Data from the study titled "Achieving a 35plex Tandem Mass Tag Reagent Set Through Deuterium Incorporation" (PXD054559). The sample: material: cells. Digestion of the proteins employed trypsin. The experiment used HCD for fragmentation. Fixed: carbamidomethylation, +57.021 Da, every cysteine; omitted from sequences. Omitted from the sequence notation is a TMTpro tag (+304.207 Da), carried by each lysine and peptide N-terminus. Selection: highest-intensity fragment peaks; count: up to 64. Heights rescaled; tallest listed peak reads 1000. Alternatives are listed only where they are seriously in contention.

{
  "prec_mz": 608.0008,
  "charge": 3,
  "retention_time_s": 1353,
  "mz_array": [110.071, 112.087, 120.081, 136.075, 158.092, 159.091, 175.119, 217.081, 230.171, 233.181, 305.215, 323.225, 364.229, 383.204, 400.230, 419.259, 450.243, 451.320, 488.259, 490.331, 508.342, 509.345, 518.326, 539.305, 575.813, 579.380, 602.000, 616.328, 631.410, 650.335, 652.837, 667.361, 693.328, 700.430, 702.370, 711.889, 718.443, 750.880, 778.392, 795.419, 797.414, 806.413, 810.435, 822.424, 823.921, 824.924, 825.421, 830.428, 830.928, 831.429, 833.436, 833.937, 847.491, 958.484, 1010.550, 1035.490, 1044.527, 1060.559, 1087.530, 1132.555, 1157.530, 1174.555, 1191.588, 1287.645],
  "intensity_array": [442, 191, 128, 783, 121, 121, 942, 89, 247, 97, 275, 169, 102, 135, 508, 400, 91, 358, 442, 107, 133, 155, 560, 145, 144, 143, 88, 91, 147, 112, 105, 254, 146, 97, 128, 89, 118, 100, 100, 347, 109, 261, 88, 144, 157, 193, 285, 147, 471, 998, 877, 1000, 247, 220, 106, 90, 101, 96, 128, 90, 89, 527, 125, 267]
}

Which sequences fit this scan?
#1 NVLSEYQQRPQR 0.99

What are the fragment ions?
112.087 imm R-NH3; 136.075 imm Y; 158.092 y1-NH3; 175.119 y1; 217.081 int SE; 305.215 cleaved tag; 383.204 y3-NH3; 400.230 y3; 419.259 b1; 488.259 y7^2; 490.331 a2; 518.326 b2; 539.305 y4-NH3; 602.000 precursor-H2O^3; 631.410 b3; 652.837 y10^2; 667.361 y5-NH3; 700.430 b4-H2O; 702.370 y11^2; 711.889 b9^2; 718.443 b4; 795.419 y6-NH3; 847.491 b5; 958.484 y7-NH3; 1010.550 b6; 1087.530 y8-NH3; 1174.555 y9-NH3; 1191.588 y9; 1287.645 y10-NH3

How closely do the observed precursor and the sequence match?
The calculated m/z equals 608.0012; accordingly, the error equals -0.7 ppm.

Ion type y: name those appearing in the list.
y1, y3, y7, y9, y10 and y11.